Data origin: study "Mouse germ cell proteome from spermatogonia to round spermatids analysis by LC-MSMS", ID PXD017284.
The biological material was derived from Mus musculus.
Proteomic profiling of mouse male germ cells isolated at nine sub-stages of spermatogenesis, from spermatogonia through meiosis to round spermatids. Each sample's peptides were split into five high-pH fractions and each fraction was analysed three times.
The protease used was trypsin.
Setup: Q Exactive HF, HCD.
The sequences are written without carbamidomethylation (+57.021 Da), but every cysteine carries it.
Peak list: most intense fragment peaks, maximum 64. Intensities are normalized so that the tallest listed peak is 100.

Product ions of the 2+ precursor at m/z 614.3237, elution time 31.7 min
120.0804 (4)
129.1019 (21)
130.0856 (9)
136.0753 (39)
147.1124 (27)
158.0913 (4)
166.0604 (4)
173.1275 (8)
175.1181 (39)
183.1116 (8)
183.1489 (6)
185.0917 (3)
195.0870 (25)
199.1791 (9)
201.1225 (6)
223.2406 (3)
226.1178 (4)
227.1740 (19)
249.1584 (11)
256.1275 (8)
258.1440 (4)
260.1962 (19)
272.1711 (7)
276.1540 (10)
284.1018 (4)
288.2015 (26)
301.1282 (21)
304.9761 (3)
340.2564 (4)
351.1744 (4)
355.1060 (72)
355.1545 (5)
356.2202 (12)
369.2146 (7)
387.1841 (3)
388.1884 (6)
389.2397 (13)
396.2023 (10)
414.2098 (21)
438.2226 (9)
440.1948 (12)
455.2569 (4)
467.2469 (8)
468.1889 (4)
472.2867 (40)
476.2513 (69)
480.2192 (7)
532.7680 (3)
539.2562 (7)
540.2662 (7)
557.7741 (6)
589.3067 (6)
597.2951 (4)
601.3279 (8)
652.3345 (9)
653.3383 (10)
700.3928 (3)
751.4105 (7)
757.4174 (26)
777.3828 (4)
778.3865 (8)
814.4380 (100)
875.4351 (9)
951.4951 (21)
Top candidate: IYHGGVEPSLR
Probability: 99%
Error: -6.4 ppm; Matched intensity: 56%; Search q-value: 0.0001; From protein: TBC1 domain family member 25 (Tbc1d25, A1A5B6); Measured neutral mass: 1226.633 Da
Ions assigned: 136.0753 -> imm. Y, 158.0913 -> y(1)-NH3, 173.1275 -> SL-CO internal, 175.1181 -> y(1), 183.1116 -> SL-H2O internal, 185.0917 -> PS internal, 195.0870 -> HG internal, 201.1225 -> SL internal, 249.1584 -> a(2), 288.2015 -> y(2), 301.1282 -> YH internal, 351.1744 -> HGGV internal, 396.2023 -> b(3)-H2O, 414.2098 -> b(3), 455.2569 -> y(4)-NH3, 467.2469 -> y(9)-H2O++, 472.2867 -> y(4), 476.2513 -> y(9)++, 601.3279 -> y(5), 700.3928 -> y(6), 757.4174 -> y(7), 814.4380 -> y(8), 951.4951 -> y(9)